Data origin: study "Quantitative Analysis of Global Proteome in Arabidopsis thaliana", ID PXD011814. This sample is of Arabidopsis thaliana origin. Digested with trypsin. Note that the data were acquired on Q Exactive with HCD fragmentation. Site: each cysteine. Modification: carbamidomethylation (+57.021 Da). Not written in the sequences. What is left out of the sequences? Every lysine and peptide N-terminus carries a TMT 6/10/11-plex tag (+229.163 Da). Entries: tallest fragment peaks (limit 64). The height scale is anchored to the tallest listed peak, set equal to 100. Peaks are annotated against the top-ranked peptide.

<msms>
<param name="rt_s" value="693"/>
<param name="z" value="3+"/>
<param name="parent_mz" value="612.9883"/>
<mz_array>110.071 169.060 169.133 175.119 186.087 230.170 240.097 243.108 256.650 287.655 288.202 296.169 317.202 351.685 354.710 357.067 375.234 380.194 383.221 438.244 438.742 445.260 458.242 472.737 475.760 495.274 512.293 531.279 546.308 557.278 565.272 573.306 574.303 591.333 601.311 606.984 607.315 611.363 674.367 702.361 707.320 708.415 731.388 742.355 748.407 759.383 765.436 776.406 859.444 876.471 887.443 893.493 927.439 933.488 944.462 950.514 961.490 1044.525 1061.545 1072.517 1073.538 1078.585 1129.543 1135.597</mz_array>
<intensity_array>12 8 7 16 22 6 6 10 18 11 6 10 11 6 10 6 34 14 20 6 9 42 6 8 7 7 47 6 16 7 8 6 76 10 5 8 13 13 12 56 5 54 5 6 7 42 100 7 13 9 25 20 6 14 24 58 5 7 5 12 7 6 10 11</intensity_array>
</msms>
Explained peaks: y(1) at 175.119, y(2) at 288.202, y(3) at 375.234, y(4) at 512.293, y(4)(2+) at 256.650, y(5) at 611.363, y(6) at 708.415, y(6)(2+) at 354.710, y(7) at 765.436, y(7)(2+) at 383.221, y(8) at 893.493, y(9) at 950.514, y(9)(2+) at 475.760, y(11) at 1135.597, b(1) at 317.202, b(2) at 445.260, b(3) at 574.303, b(4) at 702.361, b(5) at 759.383, b(6) at 887.443, b(7) at 944.462, b(8) at 1072.517, b(9) at 1129.543, y(7)-NH3 at 748.407, y(8)-NH3 at 876.471, y(8)-H2O(2+) at 438.244, y(8)-NH3(2+) at 438.742, y(9)-NH3 at 933.488, y(10)-NH3 at 1061.545, y(10)-NH3(2+) at 531.279, b(3)-NH3 at 557.278, b(5)-NH3 at 742.355, b(7)-NH3 at 927.439, a(3) at 546.308, a(4) at 674.367, a(5) at 731.388, a(6) at 859.444, a(8) at 1044.525, parent-H2O(3+) at 606.984, parent-NH3(3+) at 607.315, int(QG) at 186.087, int(GQG) at 243.108, Imm-H at 110.071, tag ion at 230.170
Leading candidate: SQEQGQGQGPVHSIR, probability 0.99
Calculated mass: 1835.9441 Da
Matched intensity: 86%
Backbone bonds with an ion: 14 of 14
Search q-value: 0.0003
Order taken from the database: none